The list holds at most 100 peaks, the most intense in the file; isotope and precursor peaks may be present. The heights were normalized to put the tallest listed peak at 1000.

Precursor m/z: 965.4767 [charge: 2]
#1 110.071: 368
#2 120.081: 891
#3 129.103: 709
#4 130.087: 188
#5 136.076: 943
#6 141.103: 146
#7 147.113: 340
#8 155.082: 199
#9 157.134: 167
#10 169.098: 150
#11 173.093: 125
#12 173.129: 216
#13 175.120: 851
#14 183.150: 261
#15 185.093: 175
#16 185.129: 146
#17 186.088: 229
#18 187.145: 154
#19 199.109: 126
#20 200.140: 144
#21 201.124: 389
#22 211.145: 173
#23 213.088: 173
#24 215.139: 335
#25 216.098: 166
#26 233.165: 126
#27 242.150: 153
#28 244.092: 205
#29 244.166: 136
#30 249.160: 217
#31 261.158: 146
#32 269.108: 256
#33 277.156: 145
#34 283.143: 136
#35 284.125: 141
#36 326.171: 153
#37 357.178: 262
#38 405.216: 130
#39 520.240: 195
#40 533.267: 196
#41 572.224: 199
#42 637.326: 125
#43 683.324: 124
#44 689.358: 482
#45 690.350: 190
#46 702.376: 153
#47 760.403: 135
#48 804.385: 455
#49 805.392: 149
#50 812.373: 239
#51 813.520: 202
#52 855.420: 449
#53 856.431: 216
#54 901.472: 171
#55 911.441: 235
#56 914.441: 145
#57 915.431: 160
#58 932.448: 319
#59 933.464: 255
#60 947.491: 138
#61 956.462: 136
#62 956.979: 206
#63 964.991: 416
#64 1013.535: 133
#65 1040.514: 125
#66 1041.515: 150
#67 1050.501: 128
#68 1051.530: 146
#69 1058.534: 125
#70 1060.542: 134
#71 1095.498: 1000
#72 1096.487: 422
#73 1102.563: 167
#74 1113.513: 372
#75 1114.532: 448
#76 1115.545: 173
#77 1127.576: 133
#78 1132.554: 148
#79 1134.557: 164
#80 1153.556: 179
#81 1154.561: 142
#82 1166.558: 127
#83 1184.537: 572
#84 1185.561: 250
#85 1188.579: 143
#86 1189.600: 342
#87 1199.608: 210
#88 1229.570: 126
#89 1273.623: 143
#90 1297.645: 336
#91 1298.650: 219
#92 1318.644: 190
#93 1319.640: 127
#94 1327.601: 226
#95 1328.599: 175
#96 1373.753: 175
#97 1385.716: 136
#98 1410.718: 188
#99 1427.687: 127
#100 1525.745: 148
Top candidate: YLQDLLAW[+15.9949]VEENQHR
Estimated confidence: 0.90
Precursor error: +0.4 ppm | Intensity explained: 31% | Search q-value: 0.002 | Protein: Plectin (PLEC, Q15149) | Protein positions: 661-675 | Organism: Homo sapiens | Neutral mass: 1928.939 Da | Order not shown by the fragments: Y1-L2, E11-H14
What each peak is: 175.12 (y1), 683.32 (y5), 812.37 (y6), 911.44 (y7), 1113.51 (y8), 1184.54 (y9), 1297.65 (y10), 1410.72 (y11), 1525.75 (y12), 277.16 (b2), 405.22 (b3), 520.24 (b4), 1095.50 (y8-H2O), 1096.49 (y8-NH3), 249.16 (a2), 956.46 (p-H2O^2), 956.98 (p-NH3^2), 357.18 (int LQD), 110.07 (immonium H), 136.08 (immonium Y), 1298.65 (y10 iso1)

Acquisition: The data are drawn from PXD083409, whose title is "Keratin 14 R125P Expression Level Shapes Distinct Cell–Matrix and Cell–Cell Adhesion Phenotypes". Species sampled: Homo sapiens. The sample: material: integrin adhesion complexes from keratinocytes; time: 72 h culture; extract: DTBP-crosslinked integrin adhesion complex isolation, in-gel trypsin digestion. Proteins were subjected to digestion with trypsin. For these measurements the instrument was Q Exactive HF.